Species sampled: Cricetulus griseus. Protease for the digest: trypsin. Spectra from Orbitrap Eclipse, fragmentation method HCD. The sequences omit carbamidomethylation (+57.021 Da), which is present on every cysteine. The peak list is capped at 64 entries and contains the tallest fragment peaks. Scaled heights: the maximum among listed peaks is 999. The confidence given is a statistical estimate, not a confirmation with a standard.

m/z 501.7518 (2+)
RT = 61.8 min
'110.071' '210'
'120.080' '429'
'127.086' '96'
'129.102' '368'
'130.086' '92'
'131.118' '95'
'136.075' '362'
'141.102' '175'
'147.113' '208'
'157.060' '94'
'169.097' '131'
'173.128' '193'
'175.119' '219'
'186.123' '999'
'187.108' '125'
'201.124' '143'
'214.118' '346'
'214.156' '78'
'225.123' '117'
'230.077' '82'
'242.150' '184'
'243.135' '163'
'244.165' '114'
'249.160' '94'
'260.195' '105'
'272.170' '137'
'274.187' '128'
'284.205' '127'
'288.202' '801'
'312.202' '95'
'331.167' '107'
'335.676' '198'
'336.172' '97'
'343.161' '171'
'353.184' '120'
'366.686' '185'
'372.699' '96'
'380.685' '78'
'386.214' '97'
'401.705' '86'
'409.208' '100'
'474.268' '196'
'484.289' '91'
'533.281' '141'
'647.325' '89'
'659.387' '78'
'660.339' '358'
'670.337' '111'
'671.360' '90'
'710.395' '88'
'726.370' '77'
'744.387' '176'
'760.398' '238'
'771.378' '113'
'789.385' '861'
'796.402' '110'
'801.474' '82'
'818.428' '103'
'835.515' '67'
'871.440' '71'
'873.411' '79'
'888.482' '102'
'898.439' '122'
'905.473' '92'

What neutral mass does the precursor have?
Subtract 1.00728 from the m/z and multiply the result by 2: 1001.489 Da.

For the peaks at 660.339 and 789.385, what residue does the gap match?
The spacing of 129.046 matches glutamate (E), whose residue mass is 129.043.

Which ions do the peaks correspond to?
y1 175.119; y2 288.202; y4 474.268; y5 660.339; y6 789.385; b2 214.118; b3 343.161; y6-H2O 771.378; a2 186.123

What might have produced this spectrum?
NVEWGEIR (0.98)

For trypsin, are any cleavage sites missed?
No missed cleavages.